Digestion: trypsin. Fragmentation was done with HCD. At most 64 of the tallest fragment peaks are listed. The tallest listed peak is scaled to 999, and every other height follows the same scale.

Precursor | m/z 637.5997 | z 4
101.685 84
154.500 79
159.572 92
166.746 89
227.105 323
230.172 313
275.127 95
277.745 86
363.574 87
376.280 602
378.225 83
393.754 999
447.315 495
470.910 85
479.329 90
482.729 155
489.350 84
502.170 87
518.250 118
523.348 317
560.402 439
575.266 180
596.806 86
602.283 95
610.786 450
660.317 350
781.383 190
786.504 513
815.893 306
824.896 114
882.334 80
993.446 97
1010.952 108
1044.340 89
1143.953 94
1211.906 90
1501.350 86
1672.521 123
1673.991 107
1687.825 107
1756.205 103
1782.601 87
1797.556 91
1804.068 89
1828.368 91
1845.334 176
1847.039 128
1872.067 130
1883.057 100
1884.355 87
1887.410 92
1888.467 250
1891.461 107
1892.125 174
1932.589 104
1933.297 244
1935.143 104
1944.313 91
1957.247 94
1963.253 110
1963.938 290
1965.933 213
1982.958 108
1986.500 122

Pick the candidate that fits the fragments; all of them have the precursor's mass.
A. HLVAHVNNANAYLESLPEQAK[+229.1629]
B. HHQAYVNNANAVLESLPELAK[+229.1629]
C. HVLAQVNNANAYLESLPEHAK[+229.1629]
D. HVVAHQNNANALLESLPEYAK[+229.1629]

Option B: HHQAYVNNANAVLESLPELAK[+229.1629]. Number of matched b and y ions: 2 for A, 13 for B, 2 for C and 2 for D.

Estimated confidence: 99%
What each peak is:
227.105 int PE
230.172 whole tag
275.127 b2
376.280 y1
393.754 y5²⁺
447.315 y2
482.729 b8²⁺
518.250 b9²⁺
560.402 y3
575.266 b10²⁺
602.283 b11-NH3²⁺
610.786 b11²⁺
660.317 b12²⁺
781.383 b14²⁺
786.504 y5
815.893 b15-H2O²⁺
824.896 b15²⁺